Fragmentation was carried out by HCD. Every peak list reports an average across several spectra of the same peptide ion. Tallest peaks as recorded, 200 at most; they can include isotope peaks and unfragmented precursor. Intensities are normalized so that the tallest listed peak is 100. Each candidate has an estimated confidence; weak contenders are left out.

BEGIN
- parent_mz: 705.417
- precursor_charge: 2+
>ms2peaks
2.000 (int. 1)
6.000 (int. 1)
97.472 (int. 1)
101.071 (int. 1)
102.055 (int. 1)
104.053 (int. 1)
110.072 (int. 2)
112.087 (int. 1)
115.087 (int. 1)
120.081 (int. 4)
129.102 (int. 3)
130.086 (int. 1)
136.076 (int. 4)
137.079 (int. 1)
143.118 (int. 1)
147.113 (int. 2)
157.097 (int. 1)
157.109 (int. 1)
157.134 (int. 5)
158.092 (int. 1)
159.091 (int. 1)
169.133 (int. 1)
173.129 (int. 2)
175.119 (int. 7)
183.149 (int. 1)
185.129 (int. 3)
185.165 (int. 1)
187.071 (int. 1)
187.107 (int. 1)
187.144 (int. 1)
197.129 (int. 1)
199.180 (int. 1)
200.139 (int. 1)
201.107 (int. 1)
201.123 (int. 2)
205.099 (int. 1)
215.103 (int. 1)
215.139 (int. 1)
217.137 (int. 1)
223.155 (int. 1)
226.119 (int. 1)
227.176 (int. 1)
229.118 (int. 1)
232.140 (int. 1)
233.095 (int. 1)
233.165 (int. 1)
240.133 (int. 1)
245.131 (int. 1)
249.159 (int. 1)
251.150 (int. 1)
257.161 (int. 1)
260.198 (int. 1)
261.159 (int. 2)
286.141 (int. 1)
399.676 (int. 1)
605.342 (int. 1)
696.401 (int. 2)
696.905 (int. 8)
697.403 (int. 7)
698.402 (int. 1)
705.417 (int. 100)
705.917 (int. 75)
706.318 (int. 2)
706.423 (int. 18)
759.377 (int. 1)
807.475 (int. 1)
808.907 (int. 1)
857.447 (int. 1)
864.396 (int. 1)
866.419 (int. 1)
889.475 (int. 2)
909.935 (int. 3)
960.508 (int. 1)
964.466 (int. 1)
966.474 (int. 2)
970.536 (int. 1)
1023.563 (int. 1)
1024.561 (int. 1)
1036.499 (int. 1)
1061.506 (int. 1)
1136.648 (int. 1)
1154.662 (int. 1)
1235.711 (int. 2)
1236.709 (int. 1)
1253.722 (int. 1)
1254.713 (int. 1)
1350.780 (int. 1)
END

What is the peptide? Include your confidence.
RVALYGISYLVR 0.99

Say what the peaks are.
[(112.09, "R-NH3 immonium"), (136.08, "Y immonium"), (137.08, "Y immonium M+1"), (157.11, "y1-H2O+"), (158.09, "y1-NH3+"), (175.12, "y1+"), (257.16, "y2-NH3+"), (696.91, "parent-NH3++"), (697.40, "parent-NH3++ M+1"), (705.42, "parent++"), (705.92, "parent++ M+1"), (706.42, "parent++ M+2"), (807.48, "y7+"), (970.54, "y8+"), (1023.56, "b9+"), (1024.56, "b9+ M+1"), (1136.65, "b10+"), (1154.66, "y10+"), (1235.71, "b11+"), (1236.71, "b11+ M+1"), (1253.72, "y11+"), (1254.71, "y11+ M+1")]

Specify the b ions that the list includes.
b9, b10 and b11.